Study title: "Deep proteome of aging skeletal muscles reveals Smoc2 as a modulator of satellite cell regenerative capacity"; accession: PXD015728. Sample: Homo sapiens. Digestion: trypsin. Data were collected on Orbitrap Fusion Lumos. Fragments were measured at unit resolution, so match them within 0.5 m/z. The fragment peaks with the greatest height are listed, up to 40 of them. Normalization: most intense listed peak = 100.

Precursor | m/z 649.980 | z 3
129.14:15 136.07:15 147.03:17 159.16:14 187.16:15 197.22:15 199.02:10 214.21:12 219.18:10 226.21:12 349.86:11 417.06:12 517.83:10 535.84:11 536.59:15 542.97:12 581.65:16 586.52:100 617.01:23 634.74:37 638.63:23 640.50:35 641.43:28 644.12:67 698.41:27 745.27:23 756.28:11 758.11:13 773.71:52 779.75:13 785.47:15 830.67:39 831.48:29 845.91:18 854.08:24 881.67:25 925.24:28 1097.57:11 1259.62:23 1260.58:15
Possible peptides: {"QLSSPNHSPSQSPNQSPR": "probable, 90%"}
Modified residues: none | Chemical formula: C79H126N28O30 | Calculated mass: 1946.9195 Da | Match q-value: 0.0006 | Protein: Formin-2 (FMN2, Q9NZ56) | Position in protein: 425-442
Peak labels: 214.21 (a2); 349.86 (y6^2+); 617.01 (b12-H2O^2+); 644.12 (prec-H2O^3+); 698.41 (y6); 785.47 (y7); 854.08 (y16^2+); 1097.57 (y10)